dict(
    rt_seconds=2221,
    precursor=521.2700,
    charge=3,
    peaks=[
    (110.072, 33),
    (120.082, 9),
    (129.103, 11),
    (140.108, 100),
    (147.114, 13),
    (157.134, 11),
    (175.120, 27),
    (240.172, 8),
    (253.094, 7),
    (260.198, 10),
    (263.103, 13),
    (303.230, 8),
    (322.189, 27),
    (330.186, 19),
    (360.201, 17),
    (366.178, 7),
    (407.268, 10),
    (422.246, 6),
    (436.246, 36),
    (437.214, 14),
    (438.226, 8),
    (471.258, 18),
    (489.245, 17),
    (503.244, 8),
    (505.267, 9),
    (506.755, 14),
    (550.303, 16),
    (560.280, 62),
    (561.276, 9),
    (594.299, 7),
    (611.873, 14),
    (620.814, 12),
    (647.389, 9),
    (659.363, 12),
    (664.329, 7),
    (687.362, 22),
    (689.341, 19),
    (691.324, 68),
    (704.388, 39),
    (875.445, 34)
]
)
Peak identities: 175.120 y1 +R; 360.201 y3 +AN; 489.245 y4 +E; 560.280 y5 +A; 691.324 y6 +M; 875.445 y7 +K(prop); 438.226 y7 2+; 506.755 y8 2+ +H; 620.814 y10 2+ +DL; 689.341 y11 2+ +H; 322.189 b2 +K(prop)H; 437.214 b3 +D; 550.303 b4 +L; 687.362 b5 +H; 436.246 b6 2+ +K(prop); 157.134 a1; 659.363 a5; 253.094 HD internal; 366.178 HDL internal; 110.072 immonium H
Putative IDs:
1. K(prop)HDLHK(prop)MAEANR (85%)
2. (prop)-KHDLHK(prop)MAEANR (5%)
Modified residues: propionylation on K1 and propionylation on K6
Chemical formula: C66H108N22O20S
Calculated mass: 1560.7831 Da
Explained intensity: 59%
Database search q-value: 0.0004
Neutral mass: 1560.788 Da
Order taken from the database: A10-N11

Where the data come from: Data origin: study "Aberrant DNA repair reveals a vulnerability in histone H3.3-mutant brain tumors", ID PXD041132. Source organism: Homo sapiens. Sample details: strain: U2OS; material: cells (histone gel bands from total extract). The digesting enzyme was trypsin. Spectra were recorded on Q Exactive HF using HCD fragmentation.